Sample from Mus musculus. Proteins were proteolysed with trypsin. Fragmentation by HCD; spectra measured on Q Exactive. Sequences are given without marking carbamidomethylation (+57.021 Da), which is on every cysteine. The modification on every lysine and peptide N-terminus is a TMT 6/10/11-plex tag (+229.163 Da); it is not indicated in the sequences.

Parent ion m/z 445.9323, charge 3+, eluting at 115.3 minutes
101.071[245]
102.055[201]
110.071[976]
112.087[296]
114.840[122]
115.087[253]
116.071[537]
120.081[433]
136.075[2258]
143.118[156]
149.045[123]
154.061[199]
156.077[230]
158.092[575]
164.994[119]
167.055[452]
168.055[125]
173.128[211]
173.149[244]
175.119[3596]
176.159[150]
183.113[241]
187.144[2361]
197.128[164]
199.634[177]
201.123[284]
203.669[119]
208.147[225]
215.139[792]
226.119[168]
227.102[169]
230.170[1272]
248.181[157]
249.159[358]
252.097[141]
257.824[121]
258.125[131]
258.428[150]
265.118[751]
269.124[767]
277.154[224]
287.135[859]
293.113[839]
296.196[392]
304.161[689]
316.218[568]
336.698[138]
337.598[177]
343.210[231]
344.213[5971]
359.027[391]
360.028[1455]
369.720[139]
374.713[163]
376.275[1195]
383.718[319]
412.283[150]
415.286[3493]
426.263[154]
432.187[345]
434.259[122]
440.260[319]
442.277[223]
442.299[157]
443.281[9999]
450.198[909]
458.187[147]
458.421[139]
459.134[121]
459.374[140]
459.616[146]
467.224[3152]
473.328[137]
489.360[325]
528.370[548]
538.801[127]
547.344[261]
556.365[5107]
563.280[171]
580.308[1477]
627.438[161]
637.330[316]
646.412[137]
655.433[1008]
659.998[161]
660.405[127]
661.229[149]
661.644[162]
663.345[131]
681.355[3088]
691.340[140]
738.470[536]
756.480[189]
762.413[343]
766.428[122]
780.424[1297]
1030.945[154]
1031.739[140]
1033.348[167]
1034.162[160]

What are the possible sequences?
- NVLVTLYER [secure, 99%]

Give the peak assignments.
443.281	b(2)
344.213	b(1)
556.365	b(3)
175.119	y(1)
415.286	a(2)
467.224	y(3)
681.355	y(5)
187.144	int TL-CO
136.075	Imm-Y
580.308	y(4)
780.424	y(6)
230.170	cleaved tag
655.433	b(4)
450.198	y(3)-NH3
287.135	y(2)-NH3
293.113	int YE
215.139	int TL
265.118	int YE-CO
304.161	y(2)
158.092	y(1)-NH3
316.218	a(1)
528.370	a(3)
738.470	b(5)-H2O
249.159	int LY-CO
762.413	y(6)-H2O
440.260	precursor-NH3^3
112.087	Imm-R-NH3
201.123	int VT
183.113	int VT-H2O
277.154	int LY
173.128	int VT-CO
102.055	Imm-E
756.480	b(5)
563.280	y(4)-NH3
197.128	int TL-H2O
627.438	a(4)
663.345	y(5)-H2O

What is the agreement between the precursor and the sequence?
Calculation gives m/z 445.9326, hence an error of -0.8 ppm.

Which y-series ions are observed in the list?
y1, y2, y3, y4, y5 and y6.

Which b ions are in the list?
b1, b2, b3, b4 and b5.

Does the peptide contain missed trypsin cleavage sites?
The peptide contains none.